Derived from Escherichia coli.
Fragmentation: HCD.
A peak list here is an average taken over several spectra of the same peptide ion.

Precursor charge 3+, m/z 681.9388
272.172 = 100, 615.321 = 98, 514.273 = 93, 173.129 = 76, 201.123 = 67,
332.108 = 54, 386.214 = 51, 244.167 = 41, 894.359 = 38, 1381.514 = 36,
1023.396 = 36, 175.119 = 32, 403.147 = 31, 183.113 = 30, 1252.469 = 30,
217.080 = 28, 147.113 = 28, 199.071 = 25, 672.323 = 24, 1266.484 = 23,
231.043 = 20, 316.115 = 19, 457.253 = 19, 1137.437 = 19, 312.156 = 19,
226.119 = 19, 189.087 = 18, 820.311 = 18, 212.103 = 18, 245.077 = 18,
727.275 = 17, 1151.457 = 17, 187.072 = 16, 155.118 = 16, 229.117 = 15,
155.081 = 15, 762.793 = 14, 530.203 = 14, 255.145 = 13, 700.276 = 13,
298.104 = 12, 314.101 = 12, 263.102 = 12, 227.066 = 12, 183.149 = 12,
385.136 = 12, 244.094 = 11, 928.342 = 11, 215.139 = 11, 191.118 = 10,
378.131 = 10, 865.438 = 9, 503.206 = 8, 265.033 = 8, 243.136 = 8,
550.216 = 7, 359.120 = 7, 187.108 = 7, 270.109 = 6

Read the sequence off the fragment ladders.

Precursor m/z = 681.9388, charge = 3+, neutral mass = 2042.795 Da.

y-ion series, C-terminus onward, starting at 19.018 (water plus a proton):
y1 175.119: +156.101 = R
y2 272.172: +97.053 = P
y3 386.214: +114.042 = N
y4 457.253: +71.039 = A
y5 514.273: +57.020 = G
y6 615.321: +101.048 = T
y7 1023.396: +408.075 = C(+305.07)
y8 1151.457: +128.061 = Q
y9 1266.484: +115.027 = D
y10 1381.514: +115.030 = D
From the last y ion to the whole peptide (MH+): 662.29 = a gap of unknown composition

Combined: [gap 662.29]DDQC(+305.07)TGANPR. These steps give only the mass of each gap.

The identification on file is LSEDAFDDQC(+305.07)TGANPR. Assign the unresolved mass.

662.29: LSEDAF, 662.291 by calculation
The peptide's calculated mass is 2042.795 Da.

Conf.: confident, 99%
Annotation: y1 175.119 | y2 272.172 | y3 386.214 | y4 457.253 | y5 514.273 | y6 615.321 | y7 1023.396 | y8 1151.457 | y9 1266.484 | y10 1381.514 | b2 201.123 | y2-NH3 255.145 | b2-H2O 183.113 | b3-H2O 312.156 | a2 173.129 | internal DA 187.072 | internal SE-CO 189.087 | internal SE-H2O 199.071 | internal NP 212.103 | internal SE 217.080 | internal ED-H2O 227.066 | internal DQ 244.094 | internal ED 245.077 | internal FD 263.102 | internal EDA-H2O 298.104 | internal SED-H2O 314.101 | internal EDA 316.115 | internal SED 332.108 | internal DDQ 359.120 | internal FDD 378.131 | internal SEDA 403.147